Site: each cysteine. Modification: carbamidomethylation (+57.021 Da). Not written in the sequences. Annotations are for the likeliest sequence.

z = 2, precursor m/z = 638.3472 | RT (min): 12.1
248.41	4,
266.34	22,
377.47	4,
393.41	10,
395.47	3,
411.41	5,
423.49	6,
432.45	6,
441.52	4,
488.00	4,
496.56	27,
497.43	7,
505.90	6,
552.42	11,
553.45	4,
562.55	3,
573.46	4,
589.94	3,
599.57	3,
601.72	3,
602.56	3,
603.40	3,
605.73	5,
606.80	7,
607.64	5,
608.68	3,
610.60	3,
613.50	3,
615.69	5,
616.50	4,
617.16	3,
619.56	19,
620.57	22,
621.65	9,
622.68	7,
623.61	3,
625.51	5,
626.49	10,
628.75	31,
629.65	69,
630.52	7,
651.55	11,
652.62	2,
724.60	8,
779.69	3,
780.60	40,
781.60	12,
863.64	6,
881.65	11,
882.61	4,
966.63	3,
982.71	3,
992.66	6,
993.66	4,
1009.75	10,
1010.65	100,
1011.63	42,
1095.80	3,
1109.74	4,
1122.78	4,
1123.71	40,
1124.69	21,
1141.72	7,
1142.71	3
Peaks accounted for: -
Leading candidate: unassigned

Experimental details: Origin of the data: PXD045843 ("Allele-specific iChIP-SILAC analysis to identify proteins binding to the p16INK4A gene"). The origin of the sample is Homo sapiens. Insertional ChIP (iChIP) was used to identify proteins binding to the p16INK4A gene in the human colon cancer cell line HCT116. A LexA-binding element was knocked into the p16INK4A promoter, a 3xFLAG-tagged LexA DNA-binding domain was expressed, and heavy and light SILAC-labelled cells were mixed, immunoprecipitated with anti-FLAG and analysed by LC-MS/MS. Sample conditions: strain: HCT116; material: cells; treatment: anti-FLAG immunoprecipitation (iChIP of p16INK4A locus). Proteolytic enzyme: trypsin. Acquisition: CID on LTQ Orbitrap Velos. The fragment scans are low resolution (about ±0.5 m/z).